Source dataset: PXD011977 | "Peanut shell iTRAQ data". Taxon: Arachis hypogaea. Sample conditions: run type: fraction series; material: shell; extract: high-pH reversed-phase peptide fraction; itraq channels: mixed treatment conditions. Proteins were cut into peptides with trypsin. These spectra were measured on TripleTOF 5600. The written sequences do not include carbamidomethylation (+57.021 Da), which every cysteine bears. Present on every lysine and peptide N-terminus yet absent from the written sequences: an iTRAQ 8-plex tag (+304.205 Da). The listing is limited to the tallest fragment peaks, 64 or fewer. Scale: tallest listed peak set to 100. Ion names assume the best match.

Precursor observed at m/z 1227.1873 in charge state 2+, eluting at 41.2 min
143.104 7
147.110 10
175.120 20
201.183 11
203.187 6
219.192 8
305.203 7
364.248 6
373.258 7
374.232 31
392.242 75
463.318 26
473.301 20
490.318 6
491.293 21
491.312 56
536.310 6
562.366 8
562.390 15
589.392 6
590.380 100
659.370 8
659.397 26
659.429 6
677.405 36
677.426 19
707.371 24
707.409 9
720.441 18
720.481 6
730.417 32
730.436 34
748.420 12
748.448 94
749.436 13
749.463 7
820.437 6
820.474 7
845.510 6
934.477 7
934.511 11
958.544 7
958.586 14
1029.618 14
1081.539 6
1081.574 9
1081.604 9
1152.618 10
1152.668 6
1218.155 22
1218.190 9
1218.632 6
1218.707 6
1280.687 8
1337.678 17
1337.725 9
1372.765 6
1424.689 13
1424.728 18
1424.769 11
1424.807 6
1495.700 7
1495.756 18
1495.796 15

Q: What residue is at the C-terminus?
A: R, arginine.

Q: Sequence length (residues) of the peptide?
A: Number of residues: 21.

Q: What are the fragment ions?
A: y_1 175.12; a_1 364.25; y_3 373.26; b_1 392.24; a_2 463.32; b_2-H2O 473.30; b_2 491.31; y_4 536.31; a_3 562.39; b_3 590.38; b_4-H2O 659.40; b_4 677.41; y_6 707.37; b_5-H2O 730.44; b_5 748.45; y_7 820.47; b_6 845.51; y_8 934.51; b_7 958.59; b_8 1029.62; y_9 1081.57; y_10 1152.62; parent-H2O^2+ 1218.16; y_11 1280.69; y_12 1337.68; b_12 1372.77; y_13 1424.73; y_14 1495.76

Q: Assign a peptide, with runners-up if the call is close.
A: SVVSAPIASGQAFNIGNYVVR
Conf.: 0.99

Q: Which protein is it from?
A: Peptidase A1 domain-containing protein (Ahy_A08g038528, A0A445BTN3), residues 113 to 133; it is shared, with other genes numbering 1.